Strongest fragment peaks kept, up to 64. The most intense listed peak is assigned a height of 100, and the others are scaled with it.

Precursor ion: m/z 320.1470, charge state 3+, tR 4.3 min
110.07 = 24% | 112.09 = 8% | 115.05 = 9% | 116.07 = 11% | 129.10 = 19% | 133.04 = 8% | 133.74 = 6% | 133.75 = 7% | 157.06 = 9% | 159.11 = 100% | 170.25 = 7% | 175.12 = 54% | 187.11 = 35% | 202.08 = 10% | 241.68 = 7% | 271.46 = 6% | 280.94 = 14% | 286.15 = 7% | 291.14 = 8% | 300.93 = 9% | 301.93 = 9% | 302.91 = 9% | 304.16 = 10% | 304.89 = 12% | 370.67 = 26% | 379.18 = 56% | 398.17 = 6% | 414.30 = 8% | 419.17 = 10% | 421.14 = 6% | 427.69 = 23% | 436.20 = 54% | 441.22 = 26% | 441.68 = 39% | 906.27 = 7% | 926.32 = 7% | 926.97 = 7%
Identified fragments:
110.07: imm H
112.09: imm R-NH3
133.04: imm C(cam)
175.12: y1
202.08: b2
286.15: y2-H2O
291.14: y6+++
304.16: y2
370.67: y5-NH3++
379.18: y5++
427.69: y6-NH3++
436.20: y6++
441.22: y3
Proposed peptides:
1. SNC[Carbamidomethyl]RHER - 99%
Modified residues: carbamidomethylation on C3
Monoisotopic mass: 957.4199 Da
Error: -0.8 ppm
Backbone bonds with an ion: 5 of 6
Source protein: Galectin-3-binding protein (LGALS3BP, Q08380)
Protein positions: 111-117
Order not shown by the fragments: C3-R4

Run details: Source species: Homo sapiens. Conditions of this sample: material: cell line; strain: OVCA433. Digest: trypsin. Fragmentation | HCD.